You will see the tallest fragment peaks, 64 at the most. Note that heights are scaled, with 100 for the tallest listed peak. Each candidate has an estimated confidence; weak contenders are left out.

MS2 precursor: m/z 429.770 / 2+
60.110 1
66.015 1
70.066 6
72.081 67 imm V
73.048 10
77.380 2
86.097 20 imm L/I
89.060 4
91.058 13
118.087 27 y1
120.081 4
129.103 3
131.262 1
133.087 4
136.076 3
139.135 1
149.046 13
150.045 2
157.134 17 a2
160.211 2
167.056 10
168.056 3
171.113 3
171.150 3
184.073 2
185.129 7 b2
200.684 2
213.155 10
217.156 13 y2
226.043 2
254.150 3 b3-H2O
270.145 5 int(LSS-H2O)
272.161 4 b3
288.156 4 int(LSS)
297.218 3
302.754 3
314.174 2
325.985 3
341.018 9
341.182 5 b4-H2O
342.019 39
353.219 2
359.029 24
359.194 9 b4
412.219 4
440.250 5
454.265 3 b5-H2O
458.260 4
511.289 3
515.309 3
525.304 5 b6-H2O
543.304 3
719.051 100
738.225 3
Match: ALSSLAVVV [firm]
Formula: C39H71N9O12; Calculated mass: 857.5222 Da; Bonds covered: 5 of 8; Protein: Focadhesin (FOCAD, Q5VW36); Neutral mass: 857.525 Da; Stretches of unproven order: A1-L2, L5-V7

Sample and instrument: Sample origin: Homo sapiens. Sample conditions: extract: MHC class I immunoprecipitated peptides. Protease treatment was omitted before the peptides were measured. Measured on orbitrap.